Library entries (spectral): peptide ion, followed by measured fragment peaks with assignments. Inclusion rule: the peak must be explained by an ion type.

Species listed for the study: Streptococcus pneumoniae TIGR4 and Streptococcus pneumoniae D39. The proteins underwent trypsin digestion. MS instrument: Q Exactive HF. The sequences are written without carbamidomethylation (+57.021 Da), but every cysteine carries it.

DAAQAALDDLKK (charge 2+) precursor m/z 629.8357
101.07 387 imm(Q)
129.10 717 y1-18
147.11 287 y1
159.08 417 a2
187.07 999 b2
200.10 530 int AQ
258.11 504 b3
618.36 182 y5
802.48 408 y7
873.50 509 y8
Confidence in the match: firm